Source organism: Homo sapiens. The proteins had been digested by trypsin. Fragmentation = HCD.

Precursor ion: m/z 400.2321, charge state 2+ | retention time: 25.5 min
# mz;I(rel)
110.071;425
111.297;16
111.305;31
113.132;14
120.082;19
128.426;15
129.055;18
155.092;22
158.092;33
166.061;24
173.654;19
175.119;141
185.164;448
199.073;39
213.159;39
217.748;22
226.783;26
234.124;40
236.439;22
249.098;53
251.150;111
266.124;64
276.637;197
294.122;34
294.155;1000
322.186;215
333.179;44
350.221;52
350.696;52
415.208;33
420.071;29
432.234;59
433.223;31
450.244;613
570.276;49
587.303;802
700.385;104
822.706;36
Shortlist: {"VLHQFR": "99%"}
PTMs: none; Theoretical neutral mass: 798.4501 Da; Precursor mass error: -0.5 ppm; Cleavages seen: 5 of 5; Protein match: NADH dehydrogenase [ubiquinone] 1 alpha subcomplex subunit 10, mitochondrial (NDUFA10, O95299); Species: Homo sapiens; Precursor neutral mass: 798.450 Da
Fragment matches: [(294.155, "y4(2+)"), (587.303, "y4"), (450.244, "y3"), (185.164, "a2"), (110.071, "immonium H"), (322.186, "y2"), (175.119, "y1"), (251.150, "internal LH"), (700.385, "y5"), (266.124, "internal HQ"), (432.234, "y3-H2O"), (350.696, "y5(2+)"), (350.221, "b3"), (570.276, "y4-NH3"), (213.159, "b2"), (158.092, "y1-NH3"), (120.082, "immonium F")]